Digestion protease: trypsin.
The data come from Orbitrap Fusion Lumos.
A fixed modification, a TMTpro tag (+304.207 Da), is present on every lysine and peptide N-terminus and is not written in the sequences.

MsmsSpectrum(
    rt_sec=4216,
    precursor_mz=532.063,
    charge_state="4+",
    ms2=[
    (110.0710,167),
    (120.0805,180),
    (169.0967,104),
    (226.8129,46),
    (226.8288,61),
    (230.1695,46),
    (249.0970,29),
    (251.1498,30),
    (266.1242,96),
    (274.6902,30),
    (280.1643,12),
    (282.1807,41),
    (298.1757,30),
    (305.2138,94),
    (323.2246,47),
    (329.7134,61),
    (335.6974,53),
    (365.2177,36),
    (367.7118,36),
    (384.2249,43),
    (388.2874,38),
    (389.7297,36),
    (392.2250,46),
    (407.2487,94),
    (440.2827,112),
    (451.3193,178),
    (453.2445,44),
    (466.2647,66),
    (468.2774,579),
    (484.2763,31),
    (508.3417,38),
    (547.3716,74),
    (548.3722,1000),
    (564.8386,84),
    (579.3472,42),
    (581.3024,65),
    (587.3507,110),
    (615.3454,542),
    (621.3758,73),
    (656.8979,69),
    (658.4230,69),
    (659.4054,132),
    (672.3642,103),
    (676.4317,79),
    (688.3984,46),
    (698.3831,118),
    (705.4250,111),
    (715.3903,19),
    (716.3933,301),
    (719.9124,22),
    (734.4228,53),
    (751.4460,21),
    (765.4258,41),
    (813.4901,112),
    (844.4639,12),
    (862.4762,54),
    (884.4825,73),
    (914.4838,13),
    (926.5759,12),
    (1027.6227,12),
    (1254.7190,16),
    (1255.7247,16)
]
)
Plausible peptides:
1) YFTPALTTIHQPK | 0.99
PTMs: only the fixed ones | Elemental formula: C88[13C]14H159N19[15N]4O25 | Calculated monoisotopic mass: 2124.2229 Da | Bonds covered: 12 of 12 | Neutral mass: 2124.223 Da
Peak annotations: 548.3722 is y2, 468.2774 is b1, 615.3454 is b2, 716.3933 is b3, 120.0805 is immonium F, 451.3193 is y1, 110.0710 is immonium H, 659.4054 is y3-17, 698.3831 is b3-18, 440.2827 is a1, 813.4901 is y4, 705.4250 is y10^2+, 587.3507 is a2, 169.0967 is int. PA, 266.1242 is int. HQ, 305.2138 is tag ion, 407.2487 is y4^2+, 564.8386 is y7^2+, 676.4317 is y3, 621.3758 is y8^2+, 884.4825 is b5, 656.8979 is y9^2+, 658.4230 is y3-18, 688.3984 is a3, 453.2445 is int. TTIH, 282.1807 is int. PAL, 484.2763 is int. PALTT, 251.1498 is int. IH, 274.6902 is y2^2+, 1027.6227 is y6, 926.5759 is y5